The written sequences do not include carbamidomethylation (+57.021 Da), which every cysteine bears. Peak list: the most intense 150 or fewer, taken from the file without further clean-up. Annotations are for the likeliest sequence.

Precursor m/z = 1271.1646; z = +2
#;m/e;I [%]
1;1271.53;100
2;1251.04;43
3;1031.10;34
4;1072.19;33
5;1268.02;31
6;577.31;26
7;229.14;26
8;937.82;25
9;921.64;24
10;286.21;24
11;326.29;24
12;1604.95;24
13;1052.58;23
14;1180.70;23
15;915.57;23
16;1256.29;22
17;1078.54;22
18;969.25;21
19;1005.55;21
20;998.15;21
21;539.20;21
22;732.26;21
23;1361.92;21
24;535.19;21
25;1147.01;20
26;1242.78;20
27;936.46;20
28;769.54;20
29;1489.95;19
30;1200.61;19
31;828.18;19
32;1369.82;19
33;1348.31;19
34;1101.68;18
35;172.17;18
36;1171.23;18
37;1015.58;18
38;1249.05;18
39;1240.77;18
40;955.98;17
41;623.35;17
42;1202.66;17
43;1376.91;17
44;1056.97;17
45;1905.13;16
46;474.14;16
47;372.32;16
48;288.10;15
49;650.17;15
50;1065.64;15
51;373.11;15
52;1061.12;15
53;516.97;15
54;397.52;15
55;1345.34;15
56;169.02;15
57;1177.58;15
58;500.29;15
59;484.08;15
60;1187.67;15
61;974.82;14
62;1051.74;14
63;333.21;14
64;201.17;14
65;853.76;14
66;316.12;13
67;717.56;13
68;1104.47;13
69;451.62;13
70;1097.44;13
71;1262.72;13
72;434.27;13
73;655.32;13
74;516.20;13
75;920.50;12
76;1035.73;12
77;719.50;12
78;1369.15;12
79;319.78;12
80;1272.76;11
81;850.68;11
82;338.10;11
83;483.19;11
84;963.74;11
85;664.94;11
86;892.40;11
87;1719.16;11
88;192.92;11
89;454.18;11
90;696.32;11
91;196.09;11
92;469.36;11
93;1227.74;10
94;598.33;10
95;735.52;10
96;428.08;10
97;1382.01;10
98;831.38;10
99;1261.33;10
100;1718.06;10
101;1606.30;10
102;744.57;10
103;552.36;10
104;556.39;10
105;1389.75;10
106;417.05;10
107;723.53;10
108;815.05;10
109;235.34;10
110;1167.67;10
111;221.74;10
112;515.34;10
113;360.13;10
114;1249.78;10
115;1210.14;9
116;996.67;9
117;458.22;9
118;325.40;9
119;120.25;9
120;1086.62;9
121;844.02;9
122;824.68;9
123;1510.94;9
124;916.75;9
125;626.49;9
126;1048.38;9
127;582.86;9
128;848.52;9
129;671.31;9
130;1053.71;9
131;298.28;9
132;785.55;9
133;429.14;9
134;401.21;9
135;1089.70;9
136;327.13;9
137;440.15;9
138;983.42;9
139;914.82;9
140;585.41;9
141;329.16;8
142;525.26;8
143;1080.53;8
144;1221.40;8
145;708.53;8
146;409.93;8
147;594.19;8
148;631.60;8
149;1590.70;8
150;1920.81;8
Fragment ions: 120.25 -> imm. F, 333.21 -> y3, 434.27 -> y4, 515.34 -> b5-H2O, 696.32 -> b6, 717.56 -> y7, 848.52 -> b16^2+, 920.50 -> b8-NH3, 1052.58 -> b9, 1053.71 -> b9 isotope, 1101.68 -> y11, 1180.70 -> b11, 1361.92 -> y13, 1489.95 -> y15, 1604.95 -> y16, 1718.06 -> y17, 1719.16 -> y17 isotope
Potential peptides:
1. VNGDFYKIDGALFSPAEAIVTSVK (fairly high)
Chemical formula: C117H181N27O36 | Calculated mass: 2540.3163 Da | Intensity explained: 11% | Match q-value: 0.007 | From protein: Methenyltetrahydromethanopterin cyclohydrolase (mch, A0A1P8QVI0) | Location: 280-303 | Species: Methylorubrum extorquens | Neutral mass: 2540.315 Da

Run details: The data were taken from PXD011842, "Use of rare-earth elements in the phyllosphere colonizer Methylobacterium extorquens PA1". The origin of the sample is Methylorubrum extorquens PA1. Experimental condition: strain: PA1; material: bacterial cells. Proteolysis was carried out with trypsin. Mass spectrometer Orbitrap Fusion, fragmentation HCD. Fragment masses are of low resolution, good to about 0.5 m/z.